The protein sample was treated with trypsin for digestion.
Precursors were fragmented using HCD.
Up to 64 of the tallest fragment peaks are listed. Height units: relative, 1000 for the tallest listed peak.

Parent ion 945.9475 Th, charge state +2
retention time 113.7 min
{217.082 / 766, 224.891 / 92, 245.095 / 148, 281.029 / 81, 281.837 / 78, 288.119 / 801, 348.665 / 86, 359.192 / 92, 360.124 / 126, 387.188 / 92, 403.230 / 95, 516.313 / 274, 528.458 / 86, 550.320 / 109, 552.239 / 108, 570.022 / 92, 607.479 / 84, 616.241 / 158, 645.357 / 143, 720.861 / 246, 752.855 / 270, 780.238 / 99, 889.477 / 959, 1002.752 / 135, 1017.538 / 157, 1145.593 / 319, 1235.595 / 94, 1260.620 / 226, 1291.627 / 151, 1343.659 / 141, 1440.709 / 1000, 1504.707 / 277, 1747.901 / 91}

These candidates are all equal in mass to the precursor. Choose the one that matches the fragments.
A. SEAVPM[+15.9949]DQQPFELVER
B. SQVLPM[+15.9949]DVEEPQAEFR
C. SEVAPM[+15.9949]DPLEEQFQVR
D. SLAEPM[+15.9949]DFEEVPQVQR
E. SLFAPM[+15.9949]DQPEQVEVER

A

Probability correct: 0.99
Ion assignments: 403.230 y3 | 516.313 y4 | 645.357 y5 | 889.477 y7 | 1017.538 y8 | 1145.593 y9 | 1260.620 y10 | 1504.707 y12 | 752.855 y12^2 | 217.082 b2 | 288.119 b3 | 387.188 b4 | 1343.659 y11-CH4SO | 1440.709 y12-CH4SO | 720.861 y12-CH4SO^2 | 359.192 a4 | 245.095 int. PM[+15.9949] | 360.124 int. PM[+15.9949]D | 616.241 int. PM[+15.9949]DQQ